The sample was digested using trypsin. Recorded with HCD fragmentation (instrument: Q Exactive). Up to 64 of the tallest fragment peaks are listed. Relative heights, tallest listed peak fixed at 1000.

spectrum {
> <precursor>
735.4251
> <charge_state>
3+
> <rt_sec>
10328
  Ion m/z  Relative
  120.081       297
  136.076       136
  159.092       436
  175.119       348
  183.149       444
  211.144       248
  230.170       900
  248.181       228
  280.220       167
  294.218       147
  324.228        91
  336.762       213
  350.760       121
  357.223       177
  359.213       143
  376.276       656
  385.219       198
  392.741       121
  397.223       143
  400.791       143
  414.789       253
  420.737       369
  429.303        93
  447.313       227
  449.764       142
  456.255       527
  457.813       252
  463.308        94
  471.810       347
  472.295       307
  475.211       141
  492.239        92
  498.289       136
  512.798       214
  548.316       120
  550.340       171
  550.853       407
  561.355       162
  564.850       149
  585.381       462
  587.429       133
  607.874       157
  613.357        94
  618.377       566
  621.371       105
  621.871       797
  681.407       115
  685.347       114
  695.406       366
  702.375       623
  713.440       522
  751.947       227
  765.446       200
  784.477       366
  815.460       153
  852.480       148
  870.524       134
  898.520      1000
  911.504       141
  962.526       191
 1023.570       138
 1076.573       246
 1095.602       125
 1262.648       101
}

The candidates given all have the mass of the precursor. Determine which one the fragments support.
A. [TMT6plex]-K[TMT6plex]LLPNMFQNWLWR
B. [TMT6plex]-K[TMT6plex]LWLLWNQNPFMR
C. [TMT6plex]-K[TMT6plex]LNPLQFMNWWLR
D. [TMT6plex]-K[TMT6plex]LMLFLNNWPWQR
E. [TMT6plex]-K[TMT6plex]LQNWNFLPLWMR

Option E, [TMT6plex]-K[TMT6plex]LQNWNFLPLWMR.

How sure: high, 99%
Labelled peaks: 230.170 tag ion, 621.871 b6++, 702.375 y5, 159.092 W immonium, 695.406 b7++, 175.119 y1, 471.810 b4++, 120.081 F immonium, 414.789 b3++, 1076.573 y8, 751.947 b8++, 962.526 y7, 815.460 y6, 564.850 b5++, 294.218 b1++, 397.223 int PLW, 475.211 y3-NH3, 587.429 b1, 350.760 b2++, 685.347 y5-NH3, 1262.648 y9, 613.357 b6-NH3++, 492.239 y3, 324.228 int LPL